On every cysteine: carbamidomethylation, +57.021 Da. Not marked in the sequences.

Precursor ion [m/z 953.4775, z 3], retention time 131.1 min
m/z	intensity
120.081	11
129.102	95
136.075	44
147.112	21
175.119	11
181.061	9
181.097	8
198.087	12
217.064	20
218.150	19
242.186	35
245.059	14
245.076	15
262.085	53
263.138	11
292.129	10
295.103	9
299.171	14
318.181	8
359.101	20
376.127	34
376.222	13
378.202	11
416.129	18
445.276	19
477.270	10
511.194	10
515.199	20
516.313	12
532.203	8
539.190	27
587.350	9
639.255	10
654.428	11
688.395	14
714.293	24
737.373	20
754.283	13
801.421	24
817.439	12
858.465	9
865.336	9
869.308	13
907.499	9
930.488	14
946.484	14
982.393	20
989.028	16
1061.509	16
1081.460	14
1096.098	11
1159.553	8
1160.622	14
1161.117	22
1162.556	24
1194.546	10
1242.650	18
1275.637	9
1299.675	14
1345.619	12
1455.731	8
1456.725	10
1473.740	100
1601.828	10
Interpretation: M[Oxidation]NNYETLYVLKPTLTDEETAANIAK, 99%
Modifications: oxidation on M1
Molecular formula: C125H200N30O44S
Monoisotopic mass: 2857.4055 Da
Error: +1.8 ppm
Intensity explained: 72%
Backbone bonds with an ion: 19 of 24
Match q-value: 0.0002
Observed mass: 2857.411 Da
Order not shown by the fragments: M1-N2, T6-L7, V9-L10, P12-T13, N22-I23
Fragment ions:
y1-18	129.102
imm(Y)	136.075
y1	147.112
b2-64	198.087
y2	218.150
internal LK	242.186
b2-17	245.059
internal DE	245.076
b2	262.085
internal YV	263.138
internal ANI	299.171
b3-17	359.101
b3	376.127
internal LYV	376.222
internal TLY	378.202
y4	445.276
internal TLYV	477.270
a4	511.194
y5	516.313
b4	539.190
y6	587.350
y7	688.395
y14^2	737.373
y15^2	801.421
y8	817.439
b7-17	865.336
y17^2	907.499
y9	946.484
y18^2	989.028
y10	1061.509
y20^2	1096.098
y21^2	1160.622
y21^2 iso1	1161.117
y11	1162.556
y12	1275.637
y14-18	1455.731
y14-17	1456.725
y14	1473.740
y15	1601.828

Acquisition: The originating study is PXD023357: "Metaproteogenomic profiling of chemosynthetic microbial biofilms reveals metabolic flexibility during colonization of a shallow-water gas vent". The protease here was trypsin.